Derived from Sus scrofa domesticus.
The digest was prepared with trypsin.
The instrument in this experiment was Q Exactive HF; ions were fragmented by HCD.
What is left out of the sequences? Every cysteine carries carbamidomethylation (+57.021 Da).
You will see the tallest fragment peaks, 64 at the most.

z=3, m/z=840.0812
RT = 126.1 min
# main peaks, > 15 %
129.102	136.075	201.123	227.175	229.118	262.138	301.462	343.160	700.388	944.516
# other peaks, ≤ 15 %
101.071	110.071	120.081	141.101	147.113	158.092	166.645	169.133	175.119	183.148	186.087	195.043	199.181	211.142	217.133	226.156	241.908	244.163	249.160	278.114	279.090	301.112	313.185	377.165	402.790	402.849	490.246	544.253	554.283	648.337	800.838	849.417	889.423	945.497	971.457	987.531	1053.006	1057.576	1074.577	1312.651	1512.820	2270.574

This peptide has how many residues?
The peptide has 22 residues.

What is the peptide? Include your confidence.
DINAYNGEEPKETLPFPIIDDK
Chance of being right: 99%

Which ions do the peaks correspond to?
201.123 (a2), 700.388 (y6), 944.516 (y8), 229.118 (b2), 343.160 (b3), 136.075 (Y immonium), 262.138 (y2), 129.102 (y1-H2O), 227.175 (int. II), 1053.006 (y18^2), 183.148 (int. LP-CO), 147.113 (y1), 158.092 (int. NA-CO), 490.246 (y4), 120.081 (F immonium), 1512.820 (y13), 1057.576 (y9), 377.165 (y3), 301.112 (int. NGE), 226.156 (int. PK), 186.087 (int. NA), 554.283 (int. PIIDD), 211.142 (int. LP), 199.181 (int. II-CO), 278.114 (int. YN)

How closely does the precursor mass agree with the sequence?
Against the calculated m/z of 840.0831, the error is -2.3 ppm.

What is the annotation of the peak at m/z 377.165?
mz=377.165; ion=y3; description=the last 3 residues (DDK), charge 1+

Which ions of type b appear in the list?
b2 and b3.

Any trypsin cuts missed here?
1, located after K11.